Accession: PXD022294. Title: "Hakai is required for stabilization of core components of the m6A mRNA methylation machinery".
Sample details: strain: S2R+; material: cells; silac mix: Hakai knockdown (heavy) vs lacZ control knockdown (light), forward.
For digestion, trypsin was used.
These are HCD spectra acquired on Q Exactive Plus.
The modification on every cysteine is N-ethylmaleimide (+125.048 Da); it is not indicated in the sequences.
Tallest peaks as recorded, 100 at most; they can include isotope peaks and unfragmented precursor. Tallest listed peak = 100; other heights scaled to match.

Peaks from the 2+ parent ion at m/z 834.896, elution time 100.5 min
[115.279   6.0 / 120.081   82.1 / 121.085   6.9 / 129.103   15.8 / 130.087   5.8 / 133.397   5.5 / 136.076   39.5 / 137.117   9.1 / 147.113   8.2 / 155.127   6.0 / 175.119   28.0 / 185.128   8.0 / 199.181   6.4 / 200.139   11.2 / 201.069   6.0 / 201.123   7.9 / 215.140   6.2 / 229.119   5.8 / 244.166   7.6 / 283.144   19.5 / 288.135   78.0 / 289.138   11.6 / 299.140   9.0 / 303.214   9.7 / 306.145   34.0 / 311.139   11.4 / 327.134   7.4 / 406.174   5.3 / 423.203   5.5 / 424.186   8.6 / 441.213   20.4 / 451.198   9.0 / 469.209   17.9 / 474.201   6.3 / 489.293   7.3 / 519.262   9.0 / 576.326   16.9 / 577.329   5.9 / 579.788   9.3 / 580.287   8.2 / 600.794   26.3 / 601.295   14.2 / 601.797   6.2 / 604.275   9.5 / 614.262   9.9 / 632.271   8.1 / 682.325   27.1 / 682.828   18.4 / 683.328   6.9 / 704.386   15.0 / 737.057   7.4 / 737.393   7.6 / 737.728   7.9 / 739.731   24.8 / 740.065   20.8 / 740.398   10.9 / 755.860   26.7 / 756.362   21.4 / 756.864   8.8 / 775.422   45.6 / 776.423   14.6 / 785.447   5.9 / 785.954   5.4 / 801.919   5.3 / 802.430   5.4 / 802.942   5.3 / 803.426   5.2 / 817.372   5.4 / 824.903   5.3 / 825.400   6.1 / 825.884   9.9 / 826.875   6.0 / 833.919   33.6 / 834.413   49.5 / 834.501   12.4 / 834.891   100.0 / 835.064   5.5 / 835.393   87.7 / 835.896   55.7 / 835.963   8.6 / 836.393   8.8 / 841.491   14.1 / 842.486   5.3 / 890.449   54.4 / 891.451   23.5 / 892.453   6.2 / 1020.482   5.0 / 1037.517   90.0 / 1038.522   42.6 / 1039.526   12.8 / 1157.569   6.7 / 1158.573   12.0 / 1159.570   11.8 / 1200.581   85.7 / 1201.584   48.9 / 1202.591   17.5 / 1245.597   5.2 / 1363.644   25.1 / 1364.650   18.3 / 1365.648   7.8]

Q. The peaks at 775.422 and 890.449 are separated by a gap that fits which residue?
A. The residue matching the gap of 115.027 is aspartate (D), residue mass 115.027.

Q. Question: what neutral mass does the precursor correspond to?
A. Subtract 1.00728 from the m/z and multiply the result by 2: 1667.777 Da.

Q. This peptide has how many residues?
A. The peptide is 13 residues long.

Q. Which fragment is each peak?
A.
- 175.119: y1 +R
- 303.214: y2 +K
- 489.293: y3 +W
- 576.326: y4 +S
- 704.386: y5 +Q
- 775.422: y6 +A
- 890.449: y7 +D
- 1037.517: y8 +F
- 519.262: y8++
- 1200.581: y9 +Y
- 600.794: y9++
- 1363.644: y10 +Y
- 682.325: y10++
- 755.860: y11++ +F
- 306.145: b3 +GTF
- 469.209: b4 +Y
- 632.271: b5 +Y
- 1020.482: y8-NH3
- 288.135: b3-H2O
- 451.198: b4-H2O
- 614.262: b5-H2O
- 441.213: a4
- 604.275: a5
- 825.884: p-H2O++
- 834.891: p++
- 283.144: internal FY-CO
- 299.140: internal YY-CO
- 311.139: internal FY
- 327.134: internal YY
- 474.201: internal FYY
- 120.081: imm(F)
- 136.076: imm(Y)
- 121.085: imm(F) iso1
- 289.138: b3-H2O iso1
- 577.329: y4 iso1
- 601.295: y9++ iso1
- 601.797: y9++ iso2
- 682.828: y10++ iso1
- 683.328: y10++ iso2
- 756.362: y11++ iso1
- 756.864: y11++ iso2
- 776.423: y6 iso1
- 835.393: p++ iso1
- 835.896: p++ iso2
- 836.393: p++ iso3
- 891.451: y7 iso1
- 892.453: y7 iso2
- 1038.522: y8 iso1
- 1039.526: y8 iso2
- 1201.584: y9 iso1
- 1202.591: y9 iso2
- 1364.650: y10 iso1
- 1365.648: y10 iso2

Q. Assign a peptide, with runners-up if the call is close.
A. GTFYYFDAQSWKR 99%

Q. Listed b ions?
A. b3, b4 and b5.

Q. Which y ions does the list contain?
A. y1, y2, y3, y4, y5, y6, y7, y8, y9, y10 and y11.

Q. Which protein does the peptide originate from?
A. Regulator of gene activity (Rga, Q94547), residues 546 to 558.